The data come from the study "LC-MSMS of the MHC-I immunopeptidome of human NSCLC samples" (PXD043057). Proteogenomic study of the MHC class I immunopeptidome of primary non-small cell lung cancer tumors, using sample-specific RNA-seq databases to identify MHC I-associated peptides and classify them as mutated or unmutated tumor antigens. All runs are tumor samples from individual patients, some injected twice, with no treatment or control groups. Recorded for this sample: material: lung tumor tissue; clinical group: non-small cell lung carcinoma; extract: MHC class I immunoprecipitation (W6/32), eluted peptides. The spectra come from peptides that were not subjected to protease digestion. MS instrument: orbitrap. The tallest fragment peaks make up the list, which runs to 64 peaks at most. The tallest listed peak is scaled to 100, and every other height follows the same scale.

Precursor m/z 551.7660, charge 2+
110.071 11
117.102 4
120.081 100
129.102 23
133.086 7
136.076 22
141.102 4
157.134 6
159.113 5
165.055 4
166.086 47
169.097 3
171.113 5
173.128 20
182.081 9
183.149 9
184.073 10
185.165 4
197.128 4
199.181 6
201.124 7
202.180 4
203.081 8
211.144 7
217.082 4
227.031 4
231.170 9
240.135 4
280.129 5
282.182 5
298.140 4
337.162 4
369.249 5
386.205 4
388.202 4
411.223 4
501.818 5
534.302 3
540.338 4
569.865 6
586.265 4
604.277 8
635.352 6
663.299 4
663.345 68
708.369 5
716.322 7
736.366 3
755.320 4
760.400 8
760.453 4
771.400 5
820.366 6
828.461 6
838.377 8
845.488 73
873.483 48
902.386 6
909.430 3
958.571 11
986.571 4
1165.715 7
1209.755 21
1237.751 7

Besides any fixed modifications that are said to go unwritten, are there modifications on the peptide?
Modifications to report: none.

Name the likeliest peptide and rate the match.
KQMSEFSVF (firm, 99%)

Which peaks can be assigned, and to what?
120.081 (F immonium), 166.086 (y1), 240.135 (b2-17), 388.202 (b3), 586.265 (b5-18), 604.277 (b5), 820.366 (b7-18), 838.377 (b7)

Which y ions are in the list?
y1.

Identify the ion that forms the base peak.
What appears at m/z 120.081 is F immonium, namely the immonium ion of phenylalanine.

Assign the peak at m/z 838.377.
The peak at m/z 838.377 is assigned to b7, which represents the first 7 residues (KQMSEFS), charge 1+.

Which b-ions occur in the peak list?
b3, b5 and b7.